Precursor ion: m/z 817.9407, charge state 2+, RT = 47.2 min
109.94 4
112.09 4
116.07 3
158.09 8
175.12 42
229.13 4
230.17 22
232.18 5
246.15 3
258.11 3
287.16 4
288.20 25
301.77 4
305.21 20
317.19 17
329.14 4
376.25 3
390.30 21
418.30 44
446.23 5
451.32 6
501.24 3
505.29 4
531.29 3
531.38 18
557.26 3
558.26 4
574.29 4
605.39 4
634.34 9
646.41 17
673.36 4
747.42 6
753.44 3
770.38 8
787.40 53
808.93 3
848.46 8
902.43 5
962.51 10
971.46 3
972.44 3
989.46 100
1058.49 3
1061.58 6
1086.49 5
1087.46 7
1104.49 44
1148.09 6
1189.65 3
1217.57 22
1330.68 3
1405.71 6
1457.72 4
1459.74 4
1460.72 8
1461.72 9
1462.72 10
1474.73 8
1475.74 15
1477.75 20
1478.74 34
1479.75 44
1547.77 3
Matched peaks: 175.12 -> y1 +R | 246.15 -> y2 +A | 317.19 -> y3 +A | 446.23 -> y4 +E | 574.29 -> y5 +Q | 673.36 -> y6 +V | 787.40 -> y7 +N | 902.43 -> y8 +D | 989.46 -> y9 +S | 1104.49 -> y10 +N(deam) | 1217.57 -> y11 +I | 418.30 -> b1 +(tmtpro)-I | 531.38 -> b2 +I | 646.41 -> b3 +N(deam) | 848.46 -> b5 +SD | 962.51 -> b6 +N | 1061.58 -> b7 +V | 158.09 -> y1-NH3 | 229.13 -> y2-NH3 | 557.26 -> y5-NH3 | 770.38 -> y7-NH3 | 971.46 -> y9-H2O | 972.44 -> y9-NH3 | 1087.46 -> y10-NH3 | 390.30 -> a1 | 808.93 -> prec-H2O^2 | 258.11 -> int(QE) | 329.14 -> int(DNV) | 112.09 -> imm R-NH3 | 305.21 -> cleaved tag
Match: (tmtpro)-IIN(deam)SDNVQEAAR [very high, 99%]
Calculated mass: 1633.8596 Da
Intensity explained: 63%
Bonds covered: 11 of 11
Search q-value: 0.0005
Precursor neutral mass: 1633.867 Da
Order not fixed by the main ion series: none

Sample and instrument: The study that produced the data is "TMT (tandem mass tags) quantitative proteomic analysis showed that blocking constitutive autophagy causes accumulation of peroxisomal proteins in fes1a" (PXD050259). The sample material stems from Arabidopsis thaliana. Digestion: trypsin. Fragment spectra were generated by HCD and measured on Q Exactive HF.